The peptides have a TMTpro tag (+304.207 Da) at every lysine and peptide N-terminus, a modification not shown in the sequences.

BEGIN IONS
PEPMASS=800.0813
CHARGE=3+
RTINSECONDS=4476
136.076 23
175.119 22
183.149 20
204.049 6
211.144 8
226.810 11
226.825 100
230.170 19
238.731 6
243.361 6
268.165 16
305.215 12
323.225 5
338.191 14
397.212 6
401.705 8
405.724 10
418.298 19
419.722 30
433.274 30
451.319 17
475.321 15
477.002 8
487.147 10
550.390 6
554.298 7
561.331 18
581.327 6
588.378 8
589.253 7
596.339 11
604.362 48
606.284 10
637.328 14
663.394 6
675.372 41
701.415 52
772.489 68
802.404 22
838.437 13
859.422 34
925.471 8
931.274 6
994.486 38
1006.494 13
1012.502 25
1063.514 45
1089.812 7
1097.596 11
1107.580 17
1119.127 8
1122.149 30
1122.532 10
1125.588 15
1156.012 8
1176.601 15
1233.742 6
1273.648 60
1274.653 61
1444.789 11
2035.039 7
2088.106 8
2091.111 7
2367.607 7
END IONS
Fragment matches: y1 at 175.119, y5 at 606.284, y7 at 802.404, y7(2+) at 401.705, y8 at 859.422, y9 at 1006.494, y10 at 1063.514, y11 at 1176.601, y12 at 1273.648, y12(2+) at 637.328, b1 at 433.274, b2 at 561.331, b3 at 675.372, b4 at 838.437, b5 at 925.471, b6 at 1012.502, b7 at 1125.588, y5-17 at 589.253, b6-18 at 994.486, b7-18 at 1107.580, a7 at 1097.596, internal-PLG at 268.165, Imm-Y at 136.076, whole tag at 305.215, y12 M+1 at 1274.653
Shortlist:
1) QQNYSSLPLGFGPVQSTDR (0.99)
Modified residues: only the fixed ones | Monoisotopic mass: 2397.2249 Da | Bonds covered: 14 of 18 | Organism: Bdellovibrio bacteriovorus | Observed mass: 2397.222 Da | Stretches of unproven order: P13-V14, Q15-D18

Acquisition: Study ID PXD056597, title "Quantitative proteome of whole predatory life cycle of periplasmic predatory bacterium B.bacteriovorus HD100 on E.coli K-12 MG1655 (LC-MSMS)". This one is from Bdellovibrio bacteriovorus HD100. Protein cleavage by trypsin. The instrument used was Orbitrap Fusion Lumos.